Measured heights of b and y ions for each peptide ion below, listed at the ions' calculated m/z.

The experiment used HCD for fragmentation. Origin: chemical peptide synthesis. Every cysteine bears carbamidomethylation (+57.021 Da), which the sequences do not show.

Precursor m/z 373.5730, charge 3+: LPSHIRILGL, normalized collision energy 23
132.102 50 y1
189.123 50 y2
352.714 60 b6++
409.256 120 b7++
411.271 140 y7++
435.235 20 b4
454.787 110 y8++
465.798 40 b8++
494.309 230 b9++
503.314 999 y9++
571.393 40 y5
684.477 60 y6
704.420 20 b6
817.504 20 b7
821.536 40 y7
908.568 30 y8

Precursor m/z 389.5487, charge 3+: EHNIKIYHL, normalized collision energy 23
132.102 759 y1
267.109 480 b2
269.161 539 y2
273.158 180 y4++
337.205 200 y5++
368.211 180 b6++
381.152 460 b3
393.747 160 y6++
432.224 719 y3
449.743 60 b7++
450.769 719 y7++
494.236 280 b4
518.272 739 b8++
519.298 659 y8++
545.308 999 y4
673.403 160 y5

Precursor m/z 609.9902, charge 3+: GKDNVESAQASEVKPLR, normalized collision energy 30
175.119 90 y1
186.124 80 b2
257.179 20 y4++
288.203 10 y2
301.151 60 b3
306.713 60 y5++
385.256 539 y3
401.190 30 b8++
414.751 110 y7++
415.194 240 b4
450.269 120 y8++
465.220 30 b9++
500.738 20 b10++
513.351 290 y4
544.254 20 b11++
549.817 210 y10++
593.333 679 y11++
612.419 260 y5
643.305 90 b6
657.854 999 y12++
707.388 639 y13++
730.337 50 b7
741.462 200 y6
801.374 70 b8
828.494 480 y7
885.971 10 y16++
899.531 390 y8
929.432 50 b9
1000.469 30 b10
1027.589 160 y9
1098.627 60 y10
1185.659 90 y11
1216.544 20 b12
1314.701 30 y12